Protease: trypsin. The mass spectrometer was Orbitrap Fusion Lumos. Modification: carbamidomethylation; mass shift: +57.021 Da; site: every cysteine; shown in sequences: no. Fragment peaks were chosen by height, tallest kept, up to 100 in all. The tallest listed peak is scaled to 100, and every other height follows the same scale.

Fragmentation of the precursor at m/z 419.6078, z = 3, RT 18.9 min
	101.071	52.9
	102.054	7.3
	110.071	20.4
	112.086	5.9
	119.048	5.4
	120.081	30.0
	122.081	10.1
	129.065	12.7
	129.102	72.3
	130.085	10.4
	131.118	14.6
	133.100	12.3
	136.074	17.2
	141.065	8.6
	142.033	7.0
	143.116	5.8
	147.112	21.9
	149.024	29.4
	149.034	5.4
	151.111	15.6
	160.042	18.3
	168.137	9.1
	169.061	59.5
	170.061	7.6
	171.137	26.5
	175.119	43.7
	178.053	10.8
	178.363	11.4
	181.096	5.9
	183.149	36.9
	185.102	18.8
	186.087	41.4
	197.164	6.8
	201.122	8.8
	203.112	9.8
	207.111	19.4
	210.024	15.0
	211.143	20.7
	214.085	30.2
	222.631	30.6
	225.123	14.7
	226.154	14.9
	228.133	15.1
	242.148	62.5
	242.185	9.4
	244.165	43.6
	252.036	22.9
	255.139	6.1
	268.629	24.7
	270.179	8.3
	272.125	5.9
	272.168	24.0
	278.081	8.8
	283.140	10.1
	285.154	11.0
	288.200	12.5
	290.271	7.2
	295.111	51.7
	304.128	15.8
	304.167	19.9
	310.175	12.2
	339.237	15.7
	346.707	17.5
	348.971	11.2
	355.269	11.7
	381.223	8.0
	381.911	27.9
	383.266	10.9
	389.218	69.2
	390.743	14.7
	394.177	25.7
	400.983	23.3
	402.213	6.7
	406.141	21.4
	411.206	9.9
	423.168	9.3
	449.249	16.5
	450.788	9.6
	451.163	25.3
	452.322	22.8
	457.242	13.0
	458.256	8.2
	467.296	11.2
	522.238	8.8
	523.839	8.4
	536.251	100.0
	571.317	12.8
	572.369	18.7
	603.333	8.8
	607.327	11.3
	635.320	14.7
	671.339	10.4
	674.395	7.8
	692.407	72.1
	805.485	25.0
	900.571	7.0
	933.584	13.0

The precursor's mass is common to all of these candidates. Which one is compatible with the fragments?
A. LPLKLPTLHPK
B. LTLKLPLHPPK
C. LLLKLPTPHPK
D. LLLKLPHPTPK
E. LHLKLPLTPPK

A, sequence LPLKLPTLHPK.

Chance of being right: 99%
Peaks accounted for:
129.102: y1-H2O+
692.407: y6+
244.165: y2+
183.149: a2+
381.911: y10+++
805.485: y7+
452.322: b4+
147.112: y1+
211.143: b2+
110.071: H immonium
572.369: y10++
346.707: y6++
226.154: y2-H2O+
933.584: y8+
467.296: y8++
130.085: y1-NH3+
523.839: y9++
381.223: y3+
674.395: y6-H2O+